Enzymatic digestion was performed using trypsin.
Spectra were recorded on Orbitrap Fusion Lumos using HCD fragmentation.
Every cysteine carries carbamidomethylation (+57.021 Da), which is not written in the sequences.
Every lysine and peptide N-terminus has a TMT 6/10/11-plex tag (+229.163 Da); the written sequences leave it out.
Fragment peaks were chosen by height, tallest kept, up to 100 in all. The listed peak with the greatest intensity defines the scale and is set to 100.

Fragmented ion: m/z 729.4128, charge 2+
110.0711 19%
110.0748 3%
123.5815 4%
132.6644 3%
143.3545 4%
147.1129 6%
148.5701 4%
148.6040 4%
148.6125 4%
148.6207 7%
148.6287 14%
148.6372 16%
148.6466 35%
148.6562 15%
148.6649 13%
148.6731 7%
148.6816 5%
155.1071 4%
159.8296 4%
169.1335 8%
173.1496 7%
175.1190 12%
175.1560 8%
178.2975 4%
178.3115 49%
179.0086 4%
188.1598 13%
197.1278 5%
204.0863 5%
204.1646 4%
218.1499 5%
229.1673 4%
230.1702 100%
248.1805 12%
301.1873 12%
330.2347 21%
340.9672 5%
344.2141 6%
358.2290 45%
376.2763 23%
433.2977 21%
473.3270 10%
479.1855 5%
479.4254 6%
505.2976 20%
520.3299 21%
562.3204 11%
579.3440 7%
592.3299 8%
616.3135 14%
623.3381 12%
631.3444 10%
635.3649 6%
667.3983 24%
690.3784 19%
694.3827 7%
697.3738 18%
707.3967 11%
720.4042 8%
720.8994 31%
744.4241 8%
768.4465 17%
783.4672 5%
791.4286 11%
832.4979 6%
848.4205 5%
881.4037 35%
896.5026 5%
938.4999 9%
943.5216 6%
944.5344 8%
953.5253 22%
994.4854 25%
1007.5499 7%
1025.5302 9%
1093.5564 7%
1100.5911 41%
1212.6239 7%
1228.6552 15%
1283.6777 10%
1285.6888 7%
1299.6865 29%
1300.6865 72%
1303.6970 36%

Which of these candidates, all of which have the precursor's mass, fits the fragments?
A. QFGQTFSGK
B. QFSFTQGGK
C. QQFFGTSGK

It's A: QFGQTFSGK.

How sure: 99%
Peaks accounted for:
whole tag 230.1702
a1 330.2347
b1 358.2290
y1 376.2763
y2 433.2977
b2 505.2976
y3 520.3299
b3 562.3204
y4 667.3983
b4 690.3784
precursor-H2O++ 720.4042
precursor-NH3++ 720.8994
y5 768.4465
b5 791.4286
y6 896.5026
b6 938.4999
y7 953.5253
b7 1025.5302
y8 1100.5911